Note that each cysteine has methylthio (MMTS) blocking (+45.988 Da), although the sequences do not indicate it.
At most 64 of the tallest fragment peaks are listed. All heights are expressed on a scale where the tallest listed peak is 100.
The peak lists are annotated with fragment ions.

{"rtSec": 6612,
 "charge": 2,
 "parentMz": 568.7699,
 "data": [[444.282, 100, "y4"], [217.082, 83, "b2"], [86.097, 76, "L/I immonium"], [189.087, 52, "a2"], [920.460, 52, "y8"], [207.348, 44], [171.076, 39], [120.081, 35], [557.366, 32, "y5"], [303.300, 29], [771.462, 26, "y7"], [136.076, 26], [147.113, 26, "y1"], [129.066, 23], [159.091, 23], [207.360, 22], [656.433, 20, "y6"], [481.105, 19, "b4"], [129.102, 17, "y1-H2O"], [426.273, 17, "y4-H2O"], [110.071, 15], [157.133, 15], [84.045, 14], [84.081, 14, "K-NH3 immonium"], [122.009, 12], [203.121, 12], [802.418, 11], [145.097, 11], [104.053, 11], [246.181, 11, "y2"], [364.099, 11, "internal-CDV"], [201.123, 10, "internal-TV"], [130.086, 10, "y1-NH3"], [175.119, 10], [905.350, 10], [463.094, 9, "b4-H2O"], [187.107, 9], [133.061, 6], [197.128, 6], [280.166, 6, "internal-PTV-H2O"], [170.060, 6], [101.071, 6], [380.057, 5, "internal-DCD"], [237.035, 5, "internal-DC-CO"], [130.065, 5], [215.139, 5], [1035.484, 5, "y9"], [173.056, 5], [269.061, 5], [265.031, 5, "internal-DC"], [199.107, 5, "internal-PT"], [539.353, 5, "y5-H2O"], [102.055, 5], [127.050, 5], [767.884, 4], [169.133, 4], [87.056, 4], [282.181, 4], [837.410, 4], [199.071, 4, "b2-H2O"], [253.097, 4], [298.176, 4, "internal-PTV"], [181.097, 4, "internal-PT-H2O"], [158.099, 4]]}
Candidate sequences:
1) TDCDVLPTVK | very strong, 99%
Modifications: only the fixed ones
Calculated monoisotopic mass: 1135.5253 Da
Error: -0.1 ppm
Bond coverage: 8 of 9
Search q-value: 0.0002
Protein's organism: Mus musculus

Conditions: Sample: Mus musculus. The study asks how Fgf/Erk signalling inhibition in mouse trophoblast stem cells turns the repressor Erf into a partner of the NCoR1/2 co-repressor complex to drive differentiation. Flag-tagged Erf or Tbl1x was pulled down from nuclear extracts of PD0325901-treated cells and interactors were identified by mass spectrometry. These two runs are Tbl1x-3xFlag pull-downs after PD treatment. Sample conditions: strain: TSGFP trophoblast stem cell line; material: trophoblast stem cells; genotype: Tbl1x-3xFlag overexpression; treatment: PD0325901; dose: 3 µM; extract: anti-FLAG co-immunoprecipitation of nuclear extract, on-bead digest; method: Q Exactive HF. Proteins were proteolysed with trypsin. Fragmentation was done with HCD.